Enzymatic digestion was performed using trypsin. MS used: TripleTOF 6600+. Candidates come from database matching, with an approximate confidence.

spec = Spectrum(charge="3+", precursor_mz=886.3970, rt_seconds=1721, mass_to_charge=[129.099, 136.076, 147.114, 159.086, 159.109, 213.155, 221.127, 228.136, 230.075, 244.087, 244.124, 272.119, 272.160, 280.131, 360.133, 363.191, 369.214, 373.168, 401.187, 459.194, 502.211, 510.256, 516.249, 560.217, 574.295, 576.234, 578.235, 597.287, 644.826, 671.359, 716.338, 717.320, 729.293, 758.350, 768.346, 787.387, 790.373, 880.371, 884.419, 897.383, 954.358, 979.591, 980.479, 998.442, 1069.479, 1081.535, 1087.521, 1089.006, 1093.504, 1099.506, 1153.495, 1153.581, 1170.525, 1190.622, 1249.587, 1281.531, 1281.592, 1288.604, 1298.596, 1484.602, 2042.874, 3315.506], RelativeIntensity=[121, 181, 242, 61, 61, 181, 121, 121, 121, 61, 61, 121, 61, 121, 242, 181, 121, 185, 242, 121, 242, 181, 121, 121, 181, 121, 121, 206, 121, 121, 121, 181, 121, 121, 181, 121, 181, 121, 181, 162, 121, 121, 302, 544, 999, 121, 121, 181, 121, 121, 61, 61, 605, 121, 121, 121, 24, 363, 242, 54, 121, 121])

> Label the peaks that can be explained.
* 147.11 = y1
* 363.19 = y3
* 502.21 = b5
* 510.26 = y4
* 516.25 = internal-TWLD
* 597.29 = b6-H2O
* 716.34 = b7
* 768.35 = y6
* 880.37 = y7-NH3
* 884.42 = b8-H2O
* 897.38 = y7
* 998.44 = y8
* 1069.48 = y9
* 1153.50 = y10-NH3
* 1170.53 = y10
* 1281.53 = y11-NH3
* 1298.60 = y11
* 2042.87 = y17

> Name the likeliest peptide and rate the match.
AAEETITWLDDNQTATEEEFTDK
ID confidence: 99%

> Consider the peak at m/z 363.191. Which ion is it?
The peak at m/z 363.191 comes from y3, that is, the last 3 residues (TDK), charge 1+.

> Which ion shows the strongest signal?
The signal at m/z 1069.479 is annotated y9: the last 9 residues (ATEEEFTDK), charge 1+.

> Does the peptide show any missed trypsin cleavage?
None present.

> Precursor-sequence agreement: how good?
The computed m/z is 886.3961; the error is therefore +1.0 ppm.